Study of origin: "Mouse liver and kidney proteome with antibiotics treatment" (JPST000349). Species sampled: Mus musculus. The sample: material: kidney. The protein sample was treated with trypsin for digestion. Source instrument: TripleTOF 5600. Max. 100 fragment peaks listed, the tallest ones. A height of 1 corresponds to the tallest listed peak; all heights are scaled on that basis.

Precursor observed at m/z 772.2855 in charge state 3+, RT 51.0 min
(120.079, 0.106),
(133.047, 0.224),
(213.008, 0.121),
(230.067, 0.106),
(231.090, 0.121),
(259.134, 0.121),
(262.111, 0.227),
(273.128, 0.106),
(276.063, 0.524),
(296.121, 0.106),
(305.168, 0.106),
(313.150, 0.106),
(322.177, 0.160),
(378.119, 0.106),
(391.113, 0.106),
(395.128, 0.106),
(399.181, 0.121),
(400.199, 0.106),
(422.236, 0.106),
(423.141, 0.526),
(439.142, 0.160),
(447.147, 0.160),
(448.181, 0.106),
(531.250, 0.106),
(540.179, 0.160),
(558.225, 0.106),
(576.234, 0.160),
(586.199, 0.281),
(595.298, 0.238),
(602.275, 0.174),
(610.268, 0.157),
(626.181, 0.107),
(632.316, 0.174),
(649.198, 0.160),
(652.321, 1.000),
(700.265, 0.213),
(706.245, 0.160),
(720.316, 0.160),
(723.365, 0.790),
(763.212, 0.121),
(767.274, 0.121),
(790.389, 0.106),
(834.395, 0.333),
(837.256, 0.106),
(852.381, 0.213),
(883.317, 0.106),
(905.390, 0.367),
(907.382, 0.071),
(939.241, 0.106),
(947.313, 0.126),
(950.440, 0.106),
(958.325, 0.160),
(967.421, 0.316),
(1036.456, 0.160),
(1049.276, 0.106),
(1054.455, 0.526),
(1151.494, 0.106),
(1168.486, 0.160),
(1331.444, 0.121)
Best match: C[+57.0215]DFYNDC[+57.0215]GDNSDEAGC[+57.0215]LFR - 0.99
Modifications: carbamidomethylation on C1, carbamidomethylation on C7 and carbamidomethylation on C16
Molecular formula: C93H131N27O37S3
From protein: Low-density lipoprotein receptor-related protein 2 (Lrp2, A2ARV4)
Organism: Mus musculus
Stretches of unproven order: C1-D2, N5-D9, D12-E13, C16-R19
What each peak is: imm. F 120.079, b2 276.063, b3 423.141, y10-NH3++ 576.234, b4 586.199, y4 595.298, y5 652.321, y6 723.365, y7-H2O 834.395, y8 967.421, y9-H2O 1036.456, y9 1054.455, y10-NH3 1151.494, y10 1168.486